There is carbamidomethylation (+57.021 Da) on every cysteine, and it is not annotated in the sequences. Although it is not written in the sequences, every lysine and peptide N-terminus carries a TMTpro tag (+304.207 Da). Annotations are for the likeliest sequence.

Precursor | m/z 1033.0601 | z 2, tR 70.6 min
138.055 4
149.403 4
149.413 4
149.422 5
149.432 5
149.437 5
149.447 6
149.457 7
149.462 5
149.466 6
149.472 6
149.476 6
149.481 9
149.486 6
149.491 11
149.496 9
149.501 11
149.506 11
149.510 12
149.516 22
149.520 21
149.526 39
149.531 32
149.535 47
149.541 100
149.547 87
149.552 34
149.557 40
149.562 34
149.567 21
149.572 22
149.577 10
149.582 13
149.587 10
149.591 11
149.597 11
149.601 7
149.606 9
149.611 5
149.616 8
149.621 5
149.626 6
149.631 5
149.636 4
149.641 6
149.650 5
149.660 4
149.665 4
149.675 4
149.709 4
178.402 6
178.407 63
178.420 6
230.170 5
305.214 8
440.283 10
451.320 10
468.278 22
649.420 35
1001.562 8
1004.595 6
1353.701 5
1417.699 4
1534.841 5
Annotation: 451.320 -> y1+ +K | 649.420 -> y3+ +PT | 468.278 -> b1+ +Y | 440.283 -> a1+ | 305.214 -> tag ion
ID: YPCFM(ox)GINIPTK (90%)
Formula: C82[13C]14H151N17[15N]4O24S2
Intensity explained: 9%
Bonds covered: 3 of 11
Taxon: Homo sapiens

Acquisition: Sample from Homo sapiens. Sample conditions: strain: HCT116; material: cell lysate; extract: soluble fraction after 48-58 °C heat gradient; multiplexed treatments: water control, O-acetyl-ADP-ribose, ADP-ribose, nicotinamide, NAD, AMP (1 mM each). For digestion, trypsin was used. Spectra from Orbitrap Fusion Lumos, fragmentation method HCD.